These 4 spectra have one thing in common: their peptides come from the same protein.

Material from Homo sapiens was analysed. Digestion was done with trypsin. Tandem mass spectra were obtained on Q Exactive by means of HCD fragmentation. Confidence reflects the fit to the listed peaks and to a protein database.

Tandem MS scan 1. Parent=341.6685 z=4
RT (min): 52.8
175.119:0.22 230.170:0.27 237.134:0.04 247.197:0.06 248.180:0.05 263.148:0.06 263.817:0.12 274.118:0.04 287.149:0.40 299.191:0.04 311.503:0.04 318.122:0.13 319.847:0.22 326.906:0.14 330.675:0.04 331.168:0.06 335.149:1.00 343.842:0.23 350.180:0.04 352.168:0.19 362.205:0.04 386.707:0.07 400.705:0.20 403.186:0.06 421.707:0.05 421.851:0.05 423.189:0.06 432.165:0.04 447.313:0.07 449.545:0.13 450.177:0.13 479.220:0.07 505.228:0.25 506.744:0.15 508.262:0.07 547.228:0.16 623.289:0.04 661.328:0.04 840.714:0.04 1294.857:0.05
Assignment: (tmt)-C(cam)DRRPDC(cam)R, probability 99%
Peaks accounted for:
  335.149 y2
  287.149 y6^3+
  230.170 cleaved tag
  505.228 b2
  343.842 b6^3+
  175.119 y1
  400.705 b4-NH3^2+
  352.168 y5^2+
  547.228 y4
  506.744 b6-NH3^2+
  450.177 y3
  318.122 y2-NH3
  479.220 y7-NH3^2+
  331.168 b3^2+
  421.707 y6-NH3^2+
  274.118 y4^2+
  362.205 a1
  432.165 y3-H2O
  661.328 b3

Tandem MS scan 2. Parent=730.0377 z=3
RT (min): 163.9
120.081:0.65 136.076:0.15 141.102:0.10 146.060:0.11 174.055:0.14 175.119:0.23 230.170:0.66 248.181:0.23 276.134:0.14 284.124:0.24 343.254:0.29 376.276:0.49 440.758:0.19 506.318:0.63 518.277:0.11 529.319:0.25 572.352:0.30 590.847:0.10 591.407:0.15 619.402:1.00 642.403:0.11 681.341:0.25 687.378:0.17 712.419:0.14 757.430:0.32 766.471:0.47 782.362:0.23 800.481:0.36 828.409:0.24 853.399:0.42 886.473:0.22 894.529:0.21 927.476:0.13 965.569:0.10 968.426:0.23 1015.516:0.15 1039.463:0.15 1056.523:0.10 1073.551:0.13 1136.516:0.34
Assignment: (tmt)-LYIFQASPADAGQYVC(cam)R, probability 99%
Peaks accounted for:
  619.402 b3
  230.170 cleaved tag
  120.081 imm F
  506.318 b2
  766.471 b4
  853.399 y7
  1136.516 y10
  343.254 b1
  284.124 internal-PAD
  968.426 y8
  175.119 y1
  782.362 y6
  894.529 b5
  591.407 a3
  136.076 imm Y
  1039.463 y9
  276.134 internal-FQ
  965.569 b6

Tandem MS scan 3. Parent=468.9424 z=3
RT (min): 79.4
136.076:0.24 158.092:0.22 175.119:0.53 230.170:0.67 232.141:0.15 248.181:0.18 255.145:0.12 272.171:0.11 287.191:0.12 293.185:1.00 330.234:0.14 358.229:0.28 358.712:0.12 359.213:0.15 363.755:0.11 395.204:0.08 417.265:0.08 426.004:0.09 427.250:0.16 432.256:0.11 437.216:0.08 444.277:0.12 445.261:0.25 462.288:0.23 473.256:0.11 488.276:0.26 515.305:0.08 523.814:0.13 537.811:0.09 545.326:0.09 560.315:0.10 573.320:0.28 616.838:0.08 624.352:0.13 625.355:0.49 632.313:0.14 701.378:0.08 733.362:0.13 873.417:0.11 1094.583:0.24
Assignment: (tmt)-C(cam)K(tmt)NNVVGR, probability 99%
Peaks accounted for:
  230.170 cleaved tag
  175.119 y1
  488.276 b4^2+
  158.092 y1-NH3
  232.141 y2
  537.811 b5^2+

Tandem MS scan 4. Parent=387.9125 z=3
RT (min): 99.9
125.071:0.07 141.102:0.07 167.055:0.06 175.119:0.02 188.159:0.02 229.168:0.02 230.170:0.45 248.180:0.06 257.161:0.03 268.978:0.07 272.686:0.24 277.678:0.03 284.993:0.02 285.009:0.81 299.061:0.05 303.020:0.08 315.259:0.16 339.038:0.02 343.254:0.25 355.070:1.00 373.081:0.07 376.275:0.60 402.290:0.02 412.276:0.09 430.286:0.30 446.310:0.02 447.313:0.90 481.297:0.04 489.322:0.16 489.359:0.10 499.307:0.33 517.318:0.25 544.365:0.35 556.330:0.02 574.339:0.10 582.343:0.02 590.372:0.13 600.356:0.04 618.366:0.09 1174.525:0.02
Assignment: (tmt)-ISSTPAK(tmt), probability 98%
Peaks accounted for:
  447.313 y2
  376.275 y1
  230.170 cleaved tag
  544.365 y3
  499.307 b3-H2O
  430.286 b2
  517.318 b3
  343.254 b1
  272.686 y3^2+
  315.259 a1
  489.322 a3
  590.372 a4
  618.366 b4
  412.276 b2-H2O
  600.356 b4-H2O
  402.290 a2

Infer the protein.
Basement membrane-specific heparan sulfate proteoglycan core protein (HSPG2, P98160).